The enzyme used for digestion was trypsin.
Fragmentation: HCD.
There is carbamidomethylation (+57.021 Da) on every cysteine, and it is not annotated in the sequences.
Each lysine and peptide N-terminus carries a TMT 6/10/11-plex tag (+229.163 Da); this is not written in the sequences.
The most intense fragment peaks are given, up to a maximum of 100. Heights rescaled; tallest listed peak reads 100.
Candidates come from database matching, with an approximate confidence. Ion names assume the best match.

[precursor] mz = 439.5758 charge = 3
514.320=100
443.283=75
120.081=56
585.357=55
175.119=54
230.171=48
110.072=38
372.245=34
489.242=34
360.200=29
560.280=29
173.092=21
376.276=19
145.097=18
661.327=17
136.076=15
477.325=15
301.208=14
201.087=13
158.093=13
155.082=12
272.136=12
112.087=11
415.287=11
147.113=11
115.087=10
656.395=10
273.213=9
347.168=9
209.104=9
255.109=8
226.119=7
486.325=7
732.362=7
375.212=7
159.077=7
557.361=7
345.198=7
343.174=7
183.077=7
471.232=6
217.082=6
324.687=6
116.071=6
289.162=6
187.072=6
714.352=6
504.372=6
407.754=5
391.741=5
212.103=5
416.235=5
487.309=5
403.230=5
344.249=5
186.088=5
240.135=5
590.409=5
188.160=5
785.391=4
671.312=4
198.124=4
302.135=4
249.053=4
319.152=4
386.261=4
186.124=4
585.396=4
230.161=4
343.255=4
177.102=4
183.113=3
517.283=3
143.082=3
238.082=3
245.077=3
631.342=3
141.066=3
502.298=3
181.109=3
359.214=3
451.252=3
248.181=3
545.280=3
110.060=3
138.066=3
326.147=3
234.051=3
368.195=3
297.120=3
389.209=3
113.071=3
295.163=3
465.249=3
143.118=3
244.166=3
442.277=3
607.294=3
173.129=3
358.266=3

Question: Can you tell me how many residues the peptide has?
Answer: Its length is 12 residues.

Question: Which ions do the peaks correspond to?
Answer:
175.119,y(1) +R
289.162,y(2) +N
360.200,y(3) +A
489.242,y(4) +E
560.280,y(5) +A
661.327,y(6) +T
732.362,y(7) +A
301.208,b(1) +A
372.245,b(2) +A
443.283,b(3) +A
514.320,b(4) +A
585.357,b(5) +A
656.395,b(6) +A
158.093,y(1)-NH3
272.136,y(2)-NH3
343.174,y(3)-NH3
471.232,y(4)-H2O
714.352,y(7)-H2O
785.391,y(8)-H2O
273.213,a(1)
344.249,a(2)
415.287,a(3)
486.325,a(4)
557.361,a(5)
115.087,AA-CO internal
143.082,AA internal
145.097,AT-CO internal
155.082,AT-H2O internal
173.092,AT internal
183.077,AE-H2O internal
186.088,AN internal
201.087,AE internal
302.135,TAE internal
112.087,Imm-R-NH3
230.171,intact tag

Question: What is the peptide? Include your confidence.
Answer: AAAAAATAEANR, secure